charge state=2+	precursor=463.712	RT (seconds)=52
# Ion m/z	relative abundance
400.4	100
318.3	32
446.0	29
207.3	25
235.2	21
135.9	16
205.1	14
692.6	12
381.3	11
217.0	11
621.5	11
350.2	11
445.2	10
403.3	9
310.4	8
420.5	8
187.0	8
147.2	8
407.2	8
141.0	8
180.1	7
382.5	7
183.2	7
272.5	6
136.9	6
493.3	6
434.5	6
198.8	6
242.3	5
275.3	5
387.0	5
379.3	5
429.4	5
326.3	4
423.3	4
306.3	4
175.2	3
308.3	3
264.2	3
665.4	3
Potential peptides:
1. AYAQGM[Oxidation]NR, probability 95%
Elemental formula: C37H59N13O13S | Matched intensity: 19% | Protein's organism: Mus musculus | Measured neutral mass: 925.409 Da
Ion assignments: 175.2 -> y1; 493.3 -> y4; 621.5 -> y5; 692.6 -> y6; 235.2 -> b2; 306.3 -> b3; 434.5 -> b4; 207.3 -> a2

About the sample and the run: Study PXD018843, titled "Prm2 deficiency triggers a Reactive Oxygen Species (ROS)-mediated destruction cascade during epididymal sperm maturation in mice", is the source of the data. The analysed material came from Mus musculus. Digestion of the proteins employed trypsin. Instrument: LTQ Orbitrap Elite (fragmentation by CID). MS2 resolution: low (0.5 m/z tolerance).